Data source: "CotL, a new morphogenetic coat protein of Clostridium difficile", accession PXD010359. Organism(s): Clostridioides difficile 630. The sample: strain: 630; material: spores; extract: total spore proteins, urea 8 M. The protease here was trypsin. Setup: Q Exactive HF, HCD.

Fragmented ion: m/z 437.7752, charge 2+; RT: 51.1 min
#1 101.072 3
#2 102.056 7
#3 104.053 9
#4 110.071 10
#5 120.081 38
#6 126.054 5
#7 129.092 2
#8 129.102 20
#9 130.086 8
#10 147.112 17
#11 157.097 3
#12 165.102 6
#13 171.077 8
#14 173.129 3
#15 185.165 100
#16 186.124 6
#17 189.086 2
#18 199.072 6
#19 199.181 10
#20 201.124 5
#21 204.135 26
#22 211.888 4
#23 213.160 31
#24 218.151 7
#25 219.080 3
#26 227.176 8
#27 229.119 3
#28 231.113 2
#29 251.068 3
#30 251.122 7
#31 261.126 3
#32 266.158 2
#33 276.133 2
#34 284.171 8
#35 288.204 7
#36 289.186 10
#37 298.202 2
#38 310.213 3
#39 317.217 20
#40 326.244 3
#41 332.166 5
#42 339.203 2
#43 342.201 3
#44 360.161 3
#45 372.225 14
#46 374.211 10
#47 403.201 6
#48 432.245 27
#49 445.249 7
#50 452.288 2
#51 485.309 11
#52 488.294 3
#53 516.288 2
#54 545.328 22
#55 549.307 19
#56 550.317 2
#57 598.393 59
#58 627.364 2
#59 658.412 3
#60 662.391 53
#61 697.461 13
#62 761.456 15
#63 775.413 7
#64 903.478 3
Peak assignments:
y1 +K: 147.112
y2 +A: 218.151
y3 +A: 289.186
y5 +LM[Oxidation]: 549.307
y6 +L: 662.391
y7 +V: 761.456
b2 +IV: 213.160
b3 +L: 326.244
y1-H2O: 129.102
y1-NH3: 130.086
y2-NH3: 201.124
y4-CH4SO: 372.225
y5-CH4SO: 485.309
y6-CH4SO: 598.393
y7-CH4SO: 697.461
a2: 185.165
int. LM[Oxidation]A: 332.166
int. LLM[Oxidation]: 374.211
int. LM[Oxidation]AA: 403.201
int. LLM[Oxidation]A: 445.249
immonium M: 104.053
Putative IDs: {"IVLLM[Oxidation]AAK": "99%"}
Molecular formula: C40H75N9O10S; Theoretical neutral mass: 873.5358 Da; Error: +0.1 ppm; Explained intensity: 59%; Backbone bonds with an ion: 6 of 7; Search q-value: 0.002; Neutral mass: 873.536 Da; Residues whose order the peaks leave open: L4-M5